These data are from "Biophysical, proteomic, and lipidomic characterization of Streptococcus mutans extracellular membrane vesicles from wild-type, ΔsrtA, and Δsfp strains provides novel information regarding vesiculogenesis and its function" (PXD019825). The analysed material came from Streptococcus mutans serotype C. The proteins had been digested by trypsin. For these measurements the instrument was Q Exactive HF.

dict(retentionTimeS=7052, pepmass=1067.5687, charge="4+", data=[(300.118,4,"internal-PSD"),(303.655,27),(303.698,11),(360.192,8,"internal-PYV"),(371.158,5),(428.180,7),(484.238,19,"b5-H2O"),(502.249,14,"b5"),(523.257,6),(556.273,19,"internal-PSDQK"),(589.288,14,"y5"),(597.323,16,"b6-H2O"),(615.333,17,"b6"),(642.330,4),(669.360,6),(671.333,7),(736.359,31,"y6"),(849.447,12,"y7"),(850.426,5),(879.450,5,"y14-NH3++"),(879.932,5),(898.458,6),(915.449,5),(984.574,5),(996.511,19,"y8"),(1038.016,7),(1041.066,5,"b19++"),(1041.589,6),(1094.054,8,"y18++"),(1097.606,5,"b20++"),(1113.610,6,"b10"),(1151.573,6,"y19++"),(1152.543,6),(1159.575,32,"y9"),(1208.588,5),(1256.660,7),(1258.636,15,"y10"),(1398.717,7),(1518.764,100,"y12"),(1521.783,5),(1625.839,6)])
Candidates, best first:
* ISAETIIKEQGLDNLKVIDLPSDQKPYVYFIFAQDQK - high
PTMs: none
Elemental formula: C196H308N46O60
Theoretical neutral mass: 4266.2464 Da
Mass error: -0.2 ppm
Share of listed intensity explained: 71%
Cleavages seen: 13 of 36
Precursor neutral mass: 4266.246 Da